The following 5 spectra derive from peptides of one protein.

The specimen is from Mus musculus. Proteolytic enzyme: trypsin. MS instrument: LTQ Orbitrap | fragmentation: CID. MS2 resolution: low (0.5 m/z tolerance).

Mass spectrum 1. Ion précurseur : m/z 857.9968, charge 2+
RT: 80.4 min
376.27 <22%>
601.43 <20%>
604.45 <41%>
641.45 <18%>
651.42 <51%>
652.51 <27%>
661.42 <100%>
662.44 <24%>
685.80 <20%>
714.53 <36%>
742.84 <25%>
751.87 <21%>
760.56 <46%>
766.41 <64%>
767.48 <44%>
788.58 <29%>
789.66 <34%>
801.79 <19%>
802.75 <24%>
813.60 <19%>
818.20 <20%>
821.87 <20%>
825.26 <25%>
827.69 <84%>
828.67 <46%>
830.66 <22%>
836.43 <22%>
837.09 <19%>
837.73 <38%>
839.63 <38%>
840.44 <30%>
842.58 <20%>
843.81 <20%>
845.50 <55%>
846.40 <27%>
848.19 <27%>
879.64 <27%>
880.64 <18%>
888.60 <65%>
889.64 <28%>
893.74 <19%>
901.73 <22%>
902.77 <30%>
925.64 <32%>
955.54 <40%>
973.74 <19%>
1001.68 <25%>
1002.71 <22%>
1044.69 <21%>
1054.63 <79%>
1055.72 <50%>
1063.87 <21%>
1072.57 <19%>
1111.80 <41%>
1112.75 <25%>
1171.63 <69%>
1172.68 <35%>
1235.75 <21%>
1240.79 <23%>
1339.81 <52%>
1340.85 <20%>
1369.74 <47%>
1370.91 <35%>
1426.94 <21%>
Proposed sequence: FAVLIGLIQVGEVSNR
ID confidence: secure
Also possible: nothing close
Matched peaks: 376.27 -> y3, 601.43 -> b6, 604.45 -> y5, 661.42 -> y6, 662.44 -> y6 isotope, 714.53 -> b7, 760.56 -> y7, 827.69 -> b8, 828.67 -> b8 isotope, 888.60 -> y8, 889.64 -> y8 isotope, 955.54 -> b9, 1001.68 -> y9, 1054.63 -> b10, 1055.72 -> b10 isotope, 1111.80 -> b11, 1112.75 -> b11 isotope, 1171.63 -> y11, 1172.68 -> y11 isotope, 1240.79 -> b12, 1339.81 -> b13, 1340.85 -> b13 isotope, 1426.94 -> b14

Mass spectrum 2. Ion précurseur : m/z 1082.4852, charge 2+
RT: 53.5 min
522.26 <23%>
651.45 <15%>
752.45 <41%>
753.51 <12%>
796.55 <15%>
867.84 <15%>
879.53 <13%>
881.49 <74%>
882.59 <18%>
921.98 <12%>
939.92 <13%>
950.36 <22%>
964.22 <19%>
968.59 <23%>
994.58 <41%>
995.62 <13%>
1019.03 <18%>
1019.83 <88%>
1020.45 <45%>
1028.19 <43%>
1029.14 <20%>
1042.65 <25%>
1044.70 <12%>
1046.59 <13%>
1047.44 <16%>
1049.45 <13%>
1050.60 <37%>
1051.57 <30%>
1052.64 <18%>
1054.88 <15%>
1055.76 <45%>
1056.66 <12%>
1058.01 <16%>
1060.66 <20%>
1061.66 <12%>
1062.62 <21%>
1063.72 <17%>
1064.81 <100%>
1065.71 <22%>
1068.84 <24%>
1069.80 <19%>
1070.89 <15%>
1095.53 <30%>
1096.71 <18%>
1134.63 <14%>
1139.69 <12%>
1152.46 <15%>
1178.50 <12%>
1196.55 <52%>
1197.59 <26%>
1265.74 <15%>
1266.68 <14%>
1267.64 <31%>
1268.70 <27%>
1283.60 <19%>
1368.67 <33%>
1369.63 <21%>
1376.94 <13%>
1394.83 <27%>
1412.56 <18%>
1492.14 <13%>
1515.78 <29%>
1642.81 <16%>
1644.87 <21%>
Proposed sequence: GLDYAEM(ox)TATTLETESSNSK
ID confidence: secure
Also possible: nothing close
Matched peaks: 522.26 -> y5, 651.45 -> y6, 752.45 -> y7, 753.51 -> y7 isotope, 881.49 -> y8, 882.59 -> y8 isotope, 939.92 -> y17^2+, 950.36 -> b9-H2O, 968.59 -> b9, 994.58 -> y9, 995.62 -> y9 isotope, 1095.53 -> y10, 1096.71 -> y10 isotope, 1152.46 -> b11-H2O, 1196.55 -> y11, 1197.59 -> y11 isotope, 1267.64 -> y12, 1268.70 -> y12 isotope, 1283.60 -> b12, 1368.67 -> y13, 1369.63 -> y13 isotope, 1412.56 -> b13, 1515.78 -> y14, 1642.81 -> b15, 1644.87 -> y15

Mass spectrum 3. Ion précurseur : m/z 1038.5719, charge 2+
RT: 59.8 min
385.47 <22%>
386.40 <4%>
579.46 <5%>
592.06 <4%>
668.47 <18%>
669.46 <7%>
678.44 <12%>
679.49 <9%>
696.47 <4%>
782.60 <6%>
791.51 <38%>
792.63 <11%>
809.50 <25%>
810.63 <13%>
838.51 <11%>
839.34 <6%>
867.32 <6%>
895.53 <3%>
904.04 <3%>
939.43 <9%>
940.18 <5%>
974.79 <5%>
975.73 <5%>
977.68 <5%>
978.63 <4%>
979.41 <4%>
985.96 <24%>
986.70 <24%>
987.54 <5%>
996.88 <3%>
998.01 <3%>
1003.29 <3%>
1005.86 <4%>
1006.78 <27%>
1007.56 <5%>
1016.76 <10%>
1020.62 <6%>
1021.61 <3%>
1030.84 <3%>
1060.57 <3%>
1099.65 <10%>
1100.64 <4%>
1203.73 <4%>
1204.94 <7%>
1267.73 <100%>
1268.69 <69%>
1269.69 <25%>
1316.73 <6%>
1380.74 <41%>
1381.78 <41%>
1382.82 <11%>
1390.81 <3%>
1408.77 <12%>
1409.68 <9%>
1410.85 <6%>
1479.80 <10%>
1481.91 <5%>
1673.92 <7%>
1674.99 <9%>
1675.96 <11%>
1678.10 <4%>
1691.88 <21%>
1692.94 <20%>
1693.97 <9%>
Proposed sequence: GAAGSGPVVLPAGM(ox)INPSVPIR
ID confidence: secure
Also possible: nothing close
Matched peaks: 385.47 -> y3, 386.40 -> y3 isotope, 579.46 -> b8-H2O, 668.47 -> y6, 669.46 -> y6 isotope, 678.44 -> b9-H2O, 696.47 -> b9, 782.60 -> y7, 791.51 -> b10-H2O, 792.63 -> b10-H2O isotope, 809.50 -> b10, 810.63 -> b10 isotope, 838.51 -> y16^2+, 895.53 -> y8, 939.43 -> y19^2+, 974.79 -> y20^2+, 977.68 -> b12, 1099.65 -> y10, 1100.64 -> y10 isotope, 1267.73 -> y12, 1268.69 -> y12 isotope, 1380.74 -> y13, 1381.78 -> y13 isotope, 1390.81 -> b16-H2O, 1408.77 -> b16, 1409.68 -> b16 isotope, 1479.80 -> y14, 1673.92 -> b19-H2O, 1674.99 -> b19-NH3, 1675.96 -> y16, 1691.88 -> b19, 1692.94 -> b19 isotope

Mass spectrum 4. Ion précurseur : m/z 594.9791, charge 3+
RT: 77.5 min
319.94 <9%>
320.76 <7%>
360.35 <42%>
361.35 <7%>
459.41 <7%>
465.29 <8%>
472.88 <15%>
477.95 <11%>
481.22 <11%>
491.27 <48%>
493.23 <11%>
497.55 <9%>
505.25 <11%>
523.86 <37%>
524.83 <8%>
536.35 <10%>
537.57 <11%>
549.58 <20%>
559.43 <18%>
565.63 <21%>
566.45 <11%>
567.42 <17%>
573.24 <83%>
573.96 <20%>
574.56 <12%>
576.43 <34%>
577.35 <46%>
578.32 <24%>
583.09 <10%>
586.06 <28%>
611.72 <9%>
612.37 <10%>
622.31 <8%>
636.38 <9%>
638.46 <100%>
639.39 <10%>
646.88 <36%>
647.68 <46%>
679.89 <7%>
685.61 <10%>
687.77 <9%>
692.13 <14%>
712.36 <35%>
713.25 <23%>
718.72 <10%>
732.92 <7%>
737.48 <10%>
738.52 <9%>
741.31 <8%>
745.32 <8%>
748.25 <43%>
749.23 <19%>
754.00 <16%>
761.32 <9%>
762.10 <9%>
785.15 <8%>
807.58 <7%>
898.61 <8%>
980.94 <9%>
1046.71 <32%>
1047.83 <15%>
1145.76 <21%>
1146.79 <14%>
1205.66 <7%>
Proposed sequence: YLLQNTALEVFMANR
ID confidence: secure
Also possible: nothing close
Matched peaks: 319.94 -> y5^2+, 360.35 -> y3, 361.35 -> y3 isotope, 459.41 -> b8^2+, 491.27 -> y4, 523.86 -> b9^2+, 567.42 -> y10-H2O^2+, 573.24 -> b10^2+, 576.43 -> y10^2+, 638.46 -> y5, 639.39 -> y5 isotope, 646.88 -> b11^2+, 712.36 -> b12^2+, 737.48 -> y6, 748.25 -> b13^2+, 754.00 -> y13^2+, 1046.71 -> b9, 1047.83 -> b9 isotope, 1145.76 -> b10, 1146.79 -> b10 isotope

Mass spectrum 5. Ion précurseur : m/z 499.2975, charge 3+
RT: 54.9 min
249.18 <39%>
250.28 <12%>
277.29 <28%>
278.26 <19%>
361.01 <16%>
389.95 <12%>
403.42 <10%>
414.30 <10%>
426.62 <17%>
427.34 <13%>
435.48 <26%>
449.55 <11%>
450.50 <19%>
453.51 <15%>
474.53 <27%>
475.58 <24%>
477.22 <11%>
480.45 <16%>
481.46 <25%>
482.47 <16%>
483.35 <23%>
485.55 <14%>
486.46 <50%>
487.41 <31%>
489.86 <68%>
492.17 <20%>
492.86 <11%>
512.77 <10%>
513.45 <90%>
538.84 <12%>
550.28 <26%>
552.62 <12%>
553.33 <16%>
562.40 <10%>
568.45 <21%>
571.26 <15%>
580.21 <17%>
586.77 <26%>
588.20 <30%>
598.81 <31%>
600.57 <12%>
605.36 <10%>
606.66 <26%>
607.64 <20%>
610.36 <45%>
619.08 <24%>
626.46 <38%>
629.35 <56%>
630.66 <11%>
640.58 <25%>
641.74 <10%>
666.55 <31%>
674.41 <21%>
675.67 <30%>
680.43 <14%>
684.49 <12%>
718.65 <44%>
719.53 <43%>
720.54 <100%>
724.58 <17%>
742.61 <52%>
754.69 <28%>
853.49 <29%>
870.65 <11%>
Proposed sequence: RVGTVLQLMHTLK
ID confidence: secure
Also possible: nothing close
Matched peaks: 414.30 -> b4, 480.45 -> y4-H2O, 513.45 -> b5, 568.45 -> b10^2+, 619.08 -> b11^2+, 626.46 -> b6, 629.35 -> y5, 675.67 -> b12^2+, 742.61 -> y6, 754.69 -> b7, 870.65 -> y7

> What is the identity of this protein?
Neurobeachin (Nbea, Q9EPN1).